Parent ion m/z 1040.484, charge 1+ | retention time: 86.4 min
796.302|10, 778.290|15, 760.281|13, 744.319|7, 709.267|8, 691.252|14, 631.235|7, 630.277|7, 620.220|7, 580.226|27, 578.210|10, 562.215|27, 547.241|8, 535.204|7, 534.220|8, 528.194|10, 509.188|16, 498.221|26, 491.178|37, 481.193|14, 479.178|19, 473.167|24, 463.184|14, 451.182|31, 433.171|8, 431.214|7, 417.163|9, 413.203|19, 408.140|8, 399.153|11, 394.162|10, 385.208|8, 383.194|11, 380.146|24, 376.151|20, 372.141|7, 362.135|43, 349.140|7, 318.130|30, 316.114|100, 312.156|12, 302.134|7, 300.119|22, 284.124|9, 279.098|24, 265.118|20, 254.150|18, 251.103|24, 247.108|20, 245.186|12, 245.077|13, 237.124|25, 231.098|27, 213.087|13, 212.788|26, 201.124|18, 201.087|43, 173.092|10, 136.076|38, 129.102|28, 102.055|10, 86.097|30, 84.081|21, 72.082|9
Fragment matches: {"y2": 245.19, "b2": 201.09, "b3": 316.11, "b4": 479.18, "b5": 580.23, "b6": 709.27, "b7": 796.30, "b5-H2O": 562.22, "b6-H2O": 691.25, "b7-H2O": 778.29, "a2": 173.09, "a4": 451.18, "internal TES-H2O": 300.12, "internal TES": 318.13, "internal DYT-H2O": 362.14, "internal YTE-H2O": 376.15, "internal DYT": 380.15, "internal YTE": 394.16, "internal EDY": 408.14, "internal TESL": 431.21, "internal YTES": 481.19, "internal EDYT": 509.19, "L/I immonium": 86.10, "E immonium": 102.06, "Y immonium": 136.08}
Suggested sequence: AEDYTESLL (99%)
Modified residues: none; Chemical formula: C45H69N9O19; Bond coverage: 6 of 8; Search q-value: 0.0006; Organism: Homo sapiens; Precursor neutral mass: 1039.477 Da

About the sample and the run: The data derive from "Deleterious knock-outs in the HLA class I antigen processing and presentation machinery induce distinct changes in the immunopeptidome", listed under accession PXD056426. The sample comes from Homo sapiens. Conditions of this sample: strain: HAP1; material: cultured cells; extract: HLA class I immunopeptides (W6/32 immunoprecipitation). Undigested sample; no protease applied. Run on Q Exactive HF, fragmented with HCD.